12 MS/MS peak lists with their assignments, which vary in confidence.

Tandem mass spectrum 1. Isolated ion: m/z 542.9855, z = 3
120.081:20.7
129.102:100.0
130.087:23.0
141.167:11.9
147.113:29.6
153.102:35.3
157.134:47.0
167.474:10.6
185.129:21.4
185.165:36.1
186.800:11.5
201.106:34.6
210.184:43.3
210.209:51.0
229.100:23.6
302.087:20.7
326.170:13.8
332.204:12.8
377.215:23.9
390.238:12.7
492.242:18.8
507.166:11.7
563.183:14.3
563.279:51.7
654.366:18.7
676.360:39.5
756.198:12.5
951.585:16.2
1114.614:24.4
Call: IASLKPDLIIADTTR
Probability correct: 0.90
Source protein: Putative ABC transporter substrate-binding lipoprotein YhfQ (yhfQ, C0SP94)
Position in protein: 108-122
Organism: Bacillus subtilis
Peak annotations: 157.134 (a2+) | 185.129 (b2+) | 326.170 (internal-PDL) | 377.215 (y3+) | 492.242 (y4+) | 563.279 (y5+) | 676.360 (y6+) | 951.585 (b9+) | 1114.614 (y10+)

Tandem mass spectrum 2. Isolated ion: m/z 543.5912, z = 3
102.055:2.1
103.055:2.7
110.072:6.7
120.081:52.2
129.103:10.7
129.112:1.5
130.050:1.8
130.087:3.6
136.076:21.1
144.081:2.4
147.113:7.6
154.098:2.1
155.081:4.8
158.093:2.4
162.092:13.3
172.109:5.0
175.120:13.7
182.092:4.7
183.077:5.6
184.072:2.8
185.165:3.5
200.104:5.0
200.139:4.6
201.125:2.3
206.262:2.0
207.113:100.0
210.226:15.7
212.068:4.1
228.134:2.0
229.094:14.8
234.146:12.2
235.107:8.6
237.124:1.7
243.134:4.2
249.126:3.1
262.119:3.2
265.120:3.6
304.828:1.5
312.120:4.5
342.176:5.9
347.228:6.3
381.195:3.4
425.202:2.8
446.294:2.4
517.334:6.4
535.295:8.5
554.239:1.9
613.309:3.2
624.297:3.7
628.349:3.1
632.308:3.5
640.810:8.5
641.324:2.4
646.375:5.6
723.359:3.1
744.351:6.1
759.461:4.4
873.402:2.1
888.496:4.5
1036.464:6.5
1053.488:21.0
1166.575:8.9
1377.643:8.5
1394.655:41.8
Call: SFNNIYEMANNRR
Probability correct: 0.99
Source protein: Cryptic catabolic NAD-specific glutamate dehydrogenase GudB (gudB, P50735)
Position in protein: 390-402
Organism: Bacillus subtilis
Peak annotations: 102.055 (immonium E) | 120.081 (immonium F) | 129.112 (immonium R) | 136.076 (immonium Y) | 158.093 (y1-NH3+) | 175.120 (y1+) | 200.139 (internal-NI-CO) | 207.113 (a2+) | 228.134 (internal-NI) | 229.094 (internal-NN) | 235.107 (b2+) | 262.119 (internal-FN) | 342.176 (internal-NNI) | 381.195 (y6++) | 640.810 (y10++) | 744.351 (y6-NH3+) | 873.402 (y7-NH3+) | 1036.464 (y8-NH3+) | 1053.488 (y8+) | 1166.575 (y9+) | 1377.643 (y11-NH3+) | 1394.655 (y11+)

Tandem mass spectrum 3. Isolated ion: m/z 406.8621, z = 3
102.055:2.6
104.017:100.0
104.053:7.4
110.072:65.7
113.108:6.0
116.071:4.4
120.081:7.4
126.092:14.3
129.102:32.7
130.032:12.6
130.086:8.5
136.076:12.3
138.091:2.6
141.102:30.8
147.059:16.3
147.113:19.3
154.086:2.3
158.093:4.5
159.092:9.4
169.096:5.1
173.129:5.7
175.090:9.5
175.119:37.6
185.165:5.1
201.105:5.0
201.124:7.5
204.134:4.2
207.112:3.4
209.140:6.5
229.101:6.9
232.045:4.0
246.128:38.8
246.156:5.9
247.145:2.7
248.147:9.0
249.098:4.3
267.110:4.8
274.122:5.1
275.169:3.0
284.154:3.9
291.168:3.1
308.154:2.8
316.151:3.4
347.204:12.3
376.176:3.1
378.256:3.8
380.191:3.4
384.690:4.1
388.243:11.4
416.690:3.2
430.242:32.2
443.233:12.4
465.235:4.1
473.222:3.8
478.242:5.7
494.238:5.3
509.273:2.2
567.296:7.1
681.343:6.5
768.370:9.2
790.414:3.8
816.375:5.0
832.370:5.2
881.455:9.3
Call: C[+71.0371]VLSNHM[+15.9949]TAR
Probability correct: 0.90
Source protein: tRNA hydroxylation protein P1 (trhP1, O32034)
Position in protein: 194-203
Organism: Bacillus subtilis
Peak annotations: 104.053 (immonium M) | 110.072 (immonium H) | 147.059 (a1+) | 158.093 (y1-NH3+) | 175.119 (y1+) | 246.128 (a2+) | 246.156 (y2+) | 274.122 (b2+) | 284.154 (y5-CH4SO++) | 316.151 (y5++) | 347.204 (y3+) | 384.690 (y7-CH4SO++) | 416.690 (y7++) | 430.242 (y4-CH4SO+) | 494.238 (y4+) | 567.296 (y5-CH4SO+) | 681.343 (y6-CH4SO+) | 768.370 (y7-CH4SO+) | 832.370 (y7+) | 881.455 (y8-CH4SO+)

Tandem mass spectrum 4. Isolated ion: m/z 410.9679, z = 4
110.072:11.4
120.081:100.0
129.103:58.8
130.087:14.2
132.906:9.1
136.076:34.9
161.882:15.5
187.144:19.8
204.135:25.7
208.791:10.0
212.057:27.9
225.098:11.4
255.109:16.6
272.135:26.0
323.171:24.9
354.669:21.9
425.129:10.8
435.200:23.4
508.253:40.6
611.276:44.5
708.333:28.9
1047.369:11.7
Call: KYEMGVLM(ox)AIGEKR
Probability correct: 0.55
Peak annotations: 136.076 (immonium Y) | 354.669 (b6++) | 708.333 (b6+)

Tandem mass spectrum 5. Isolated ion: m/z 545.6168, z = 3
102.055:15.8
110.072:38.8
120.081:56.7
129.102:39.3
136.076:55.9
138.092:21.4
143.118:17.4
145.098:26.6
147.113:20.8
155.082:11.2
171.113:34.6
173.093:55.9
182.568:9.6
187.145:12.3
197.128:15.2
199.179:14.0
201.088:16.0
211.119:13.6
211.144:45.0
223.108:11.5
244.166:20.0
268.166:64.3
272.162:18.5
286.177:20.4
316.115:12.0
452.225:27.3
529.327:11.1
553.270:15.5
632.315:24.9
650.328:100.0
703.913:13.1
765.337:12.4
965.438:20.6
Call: ATILTAVAEDPTGYGR
Probability correct: 0.90
Source protein: Bifunctional protein GlmU (glmU, A0A164YQK0)
Position in protein: 126-141
Organism: Bacillus subtilis
Peak annotations: 102.055 (immonium E) | 136.076 (immonium Y) | 143.118 (internal-AV-CO) | 145.098 (a2+) | 155.082 (b2-H2O+) | 171.113 (internal-AV) | 173.093 (b2+) | 201.088 (internal-AE) | 268.166 (b3-H2O+) | 272.162 (internal-TAV) | 286.177 (b3+) | 316.115 (internal-AED) | 452.225 (y4+) | 553.270 (y5+) | 632.315 (y6-H2O+) | 650.328 (y6+) | 965.438 (y9+)

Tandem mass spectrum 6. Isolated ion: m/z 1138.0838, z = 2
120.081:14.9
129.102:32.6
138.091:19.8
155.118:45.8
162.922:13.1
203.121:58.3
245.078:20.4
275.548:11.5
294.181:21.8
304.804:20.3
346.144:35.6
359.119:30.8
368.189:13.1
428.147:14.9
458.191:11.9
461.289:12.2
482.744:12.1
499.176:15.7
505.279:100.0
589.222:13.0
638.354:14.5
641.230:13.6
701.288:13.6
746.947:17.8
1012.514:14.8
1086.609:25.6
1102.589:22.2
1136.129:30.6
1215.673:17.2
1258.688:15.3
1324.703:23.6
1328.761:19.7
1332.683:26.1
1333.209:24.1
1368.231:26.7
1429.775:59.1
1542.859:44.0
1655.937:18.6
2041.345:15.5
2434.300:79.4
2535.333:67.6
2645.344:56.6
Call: LGGDDFDQVIIDHLVSEFKK
Probability correct: 0.90
Source protein: Chaperone protein DnaK (dnaK, P17820)
Position in protein: 197-216
Organism: Bacillus subtilis
Peak annotations: 120.081 (immonium F) | 129.102 (y1-H2O+) | 458.191 (b5+) | 638.354 (y5+) | 1102.589 (y9+) | 1215.673 (y10+) | 1328.761 (y11+)

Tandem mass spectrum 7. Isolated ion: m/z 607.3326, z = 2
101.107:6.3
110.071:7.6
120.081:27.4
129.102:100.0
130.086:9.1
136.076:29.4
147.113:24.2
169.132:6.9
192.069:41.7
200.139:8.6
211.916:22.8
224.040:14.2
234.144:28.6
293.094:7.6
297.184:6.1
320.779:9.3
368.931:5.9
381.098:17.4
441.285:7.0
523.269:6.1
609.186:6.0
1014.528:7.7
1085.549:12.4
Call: KASAGFAAYISK
Probability correct: 0.90
Source protein: Phosphoglucomutase (pgcA, P18159)
Position in protein: 67-78
Organism: Bacillus subtilis
Peak annotations: 101.107 (a1+) | 120.081 (immonium F) | 129.102 (y1-H2O+) | 130.086 (y1-NH3+) | 136.076 (immonium Y) | 147.113 (y1+) | 200.139 (b2+) | 234.144 (y2+) | 1014.528 (y10+) | 1085.549 (y11+)

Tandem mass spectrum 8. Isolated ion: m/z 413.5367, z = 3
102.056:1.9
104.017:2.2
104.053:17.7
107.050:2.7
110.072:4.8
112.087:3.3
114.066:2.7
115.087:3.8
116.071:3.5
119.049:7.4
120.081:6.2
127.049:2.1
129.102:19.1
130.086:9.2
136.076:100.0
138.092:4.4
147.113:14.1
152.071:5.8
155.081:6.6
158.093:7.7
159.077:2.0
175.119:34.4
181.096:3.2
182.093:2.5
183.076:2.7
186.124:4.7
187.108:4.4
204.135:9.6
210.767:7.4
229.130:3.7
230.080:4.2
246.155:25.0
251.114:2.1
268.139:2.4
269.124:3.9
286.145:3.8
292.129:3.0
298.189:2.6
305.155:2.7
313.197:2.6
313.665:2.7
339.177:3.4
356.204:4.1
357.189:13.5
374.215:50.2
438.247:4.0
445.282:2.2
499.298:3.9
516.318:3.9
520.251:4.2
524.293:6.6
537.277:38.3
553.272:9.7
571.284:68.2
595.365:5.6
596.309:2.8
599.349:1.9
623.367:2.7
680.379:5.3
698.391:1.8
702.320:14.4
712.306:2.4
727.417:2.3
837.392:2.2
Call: ERLGDMYQAR
Probability correct: 0.99
Peak annotations: 102.056 (a1+) | 104.053 (immonium M) | 112.087 (immonium R-NH3) | 136.076 (immonium Y) | 158.093 (y1-NH3+) | 175.119 (y1+) | 229.130 (y2-NH3+) | 246.155 (y2+) | 268.139 (b2-H2O+) | 269.124 (b2-NH3+) | 286.145 (b5++) | 292.129 (internal-YQ) | 356.204 (y3-H2O+) | 357.189 (y3-NH3+) | 374.215 (y3+) | 438.247 (b4-H2O+) | 520.251 (y4-NH3+) | 537.277 (y4+) | 553.272 (b5-H2O+) | 571.284 (b5+) | 702.320 (b6+)

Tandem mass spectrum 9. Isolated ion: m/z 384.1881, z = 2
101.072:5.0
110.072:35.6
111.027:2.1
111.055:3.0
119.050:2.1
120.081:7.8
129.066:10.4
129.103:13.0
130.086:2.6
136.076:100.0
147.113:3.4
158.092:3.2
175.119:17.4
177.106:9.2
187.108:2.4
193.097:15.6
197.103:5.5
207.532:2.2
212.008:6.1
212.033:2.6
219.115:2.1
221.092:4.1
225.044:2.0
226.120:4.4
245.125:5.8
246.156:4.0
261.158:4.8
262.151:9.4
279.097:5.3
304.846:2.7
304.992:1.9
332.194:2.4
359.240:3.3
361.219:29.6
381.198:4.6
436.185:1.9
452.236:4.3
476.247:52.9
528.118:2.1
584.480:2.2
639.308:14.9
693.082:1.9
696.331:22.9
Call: AGYDVSR
Probability correct: 0.99
Source protein: Arginine--tRNA ligase (argS, P46906)
Position in protein: 159-165
Organism: Bacillus subtilis
Peak annotations: 101.072 (a2+) | 111.055 (b2-H2O+) | 129.066 (b2+) | 136.076 (immonium Y) | 158.092 (y1-NH3+) | 175.119 (y1+) | 187.108 (internal-VS) | 193.097 (internal-GY-CO) | 221.092 (internal-GY) | 245.125 (y2-NH3+) | 262.151 (y2+) | 279.097 (internal-YD) | 361.219 (y3+) | 476.247 (y4+) | 639.308 (y5+) | 696.331 (y6+)

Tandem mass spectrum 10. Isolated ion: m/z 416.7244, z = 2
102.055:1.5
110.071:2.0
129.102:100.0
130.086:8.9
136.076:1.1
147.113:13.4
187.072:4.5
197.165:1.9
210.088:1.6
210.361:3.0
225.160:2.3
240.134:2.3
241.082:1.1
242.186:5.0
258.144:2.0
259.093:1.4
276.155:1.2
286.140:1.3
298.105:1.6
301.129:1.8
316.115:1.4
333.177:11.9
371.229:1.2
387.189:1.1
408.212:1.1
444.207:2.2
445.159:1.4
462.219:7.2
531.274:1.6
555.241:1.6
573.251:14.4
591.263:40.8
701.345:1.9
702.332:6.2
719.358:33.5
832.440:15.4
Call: LKEEGEK
Probability correct: 0.99
Source protein: Aerobic glycerol-3-phosphate dehydrogenase (glpD, P18158)
Position in protein: 395-401
Organism: Bacillus subtilis
Peak annotations: 102.055 (immonium E) | 129.102 (y1-H2O+) | 130.086 (y1-NH3+) | 147.113 (y1+) | 187.072 (internal-EG) | 225.160 (b2-NH3+) | 241.082 (internal-EE-H2O) | 242.186 (b2+) | 258.144 (y2-H2O+) | 259.093 (internal-EE) | 276.155 (y2+) | 298.105 (internal-EEG-H2O) | 316.115 (internal-EEG) | 333.177 (y3+) | 371.229 (b3+) | 387.189 (internal-KEE) | 408.212 (p-NH3++) | 444.207 (y4-H2O+) | 445.159 (internal-EEGE) | 462.219 (y4+) | 573.251 (y5-H2O+) | 591.263 (y5+) | 701.345 (y6-H2O+) | 702.332 (y6-NH3+) | 719.358 (y6+) | 832.440 (p+)

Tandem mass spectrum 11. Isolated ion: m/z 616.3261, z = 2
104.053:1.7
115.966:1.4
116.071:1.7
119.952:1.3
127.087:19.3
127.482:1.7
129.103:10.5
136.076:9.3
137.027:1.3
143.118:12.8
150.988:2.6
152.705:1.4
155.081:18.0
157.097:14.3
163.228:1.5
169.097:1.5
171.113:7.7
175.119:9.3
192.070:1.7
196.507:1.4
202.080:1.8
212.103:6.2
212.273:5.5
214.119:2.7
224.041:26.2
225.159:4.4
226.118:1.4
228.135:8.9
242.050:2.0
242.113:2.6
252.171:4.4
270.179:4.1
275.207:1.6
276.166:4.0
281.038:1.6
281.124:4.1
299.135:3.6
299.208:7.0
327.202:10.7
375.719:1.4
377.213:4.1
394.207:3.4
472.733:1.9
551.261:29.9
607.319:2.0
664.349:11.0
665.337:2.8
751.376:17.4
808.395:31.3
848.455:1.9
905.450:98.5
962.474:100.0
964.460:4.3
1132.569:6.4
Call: VGIGPGSIC[+71.0371]TTR
Probability correct: 0.90
Source protein: Inosine-5'-monophosphate dehydrogenase (guaB, P21879)
Position in protein: 300-311
Organism: Bacillus subtilis
Peak annotations: 127.087 (internal-GP-CO) | 129.103 (a2+) | 143.118 (internal-GI-CO) | 155.081 (internal-GP) | 157.097 (b2+) | 171.113 (internal-GI) | 175.119 (y1+) | 212.103 (internal-GPG) | 228.135 (internal-GIG) | 242.113 (internal-PGS) | 252.171 (b3-H2O+) | 270.179 (b3+) | 276.166 (y2+) | 299.135 (internal-GPGS) | 299.208 (a4+) | 327.202 (b4+) | 377.213 (y3+) | 472.733 (y9-H2O++) | 551.261 (y4+) | 607.319 (p-H2O++) | 664.349 (y5+) | 751.376 (y6+) | 808.395 (y7+) | 905.450 (y8+) | 962.474 (y9+) | 1132.569 (y11+)

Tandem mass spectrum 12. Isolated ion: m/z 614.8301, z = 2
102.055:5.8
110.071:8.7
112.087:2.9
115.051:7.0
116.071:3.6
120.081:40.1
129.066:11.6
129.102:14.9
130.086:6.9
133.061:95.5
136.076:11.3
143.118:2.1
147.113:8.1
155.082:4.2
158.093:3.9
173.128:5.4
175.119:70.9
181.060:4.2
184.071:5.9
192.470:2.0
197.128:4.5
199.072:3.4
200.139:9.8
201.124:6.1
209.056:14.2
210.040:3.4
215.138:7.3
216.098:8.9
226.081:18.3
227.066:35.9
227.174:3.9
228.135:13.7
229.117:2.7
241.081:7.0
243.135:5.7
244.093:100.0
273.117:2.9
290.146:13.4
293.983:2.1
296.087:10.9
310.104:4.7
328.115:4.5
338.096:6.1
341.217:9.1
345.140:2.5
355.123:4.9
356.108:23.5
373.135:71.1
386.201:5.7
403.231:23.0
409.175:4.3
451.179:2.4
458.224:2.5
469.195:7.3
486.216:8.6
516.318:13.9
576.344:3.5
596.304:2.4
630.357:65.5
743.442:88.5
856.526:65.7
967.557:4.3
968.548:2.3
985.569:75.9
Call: DQELLNILDR
Probability correct: 0.99
Source protein: Spore coat protein F-like protein YhcQ (yhcQ, P54601)
Position in protein: 55-64
Organism: Bacillus subtilis
Peak annotations: 102.055 (immonium E) | 112.087 (immonium R-NH3) | 158.093 (y1-NH3+) | 175.119 (y1+) | 200.139 (internal-LN-CO) | 201.124 (internal-LD-CO) | 215.138 (internal-EL-CO) | 216.098 (a2+) | 226.081 (b2-H2O+) | 227.066 (b2-NH3+) | 227.174 (internal-LL) | 228.135 (internal-LN) | 229.117 (internal-LD) | 243.135 (internal-EL) | 244.093 (b2+) | 273.117 (y2-NH3+) | 290.146 (y2+) | 341.217 (internal-LLN) | 345.140 (a3+) | 355.123 (b3-H2O+) | 356.108 (b3-NH3+) | 373.135 (b3+) | 386.201 (y3-NH3+) | 403.231 (y3+) | 458.224 (a4+) | 469.195 (b4-NH3+) | 486.216 (b4+) | 516.318 (y4+) | 630.357 (y5+) | 743.442 (y6+) | 856.526 (y7+) | 967.557 (y8-H2O+) | 968.548 (y8-NH3+) | 985.569 (y8+)

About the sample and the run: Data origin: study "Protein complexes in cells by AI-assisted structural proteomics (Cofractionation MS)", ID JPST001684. Species sampled: Bacillus subtilis subsp. subtilis str. 168. Proteins were proteolysed with trypsin. MS/MS acquired on Q Exactive.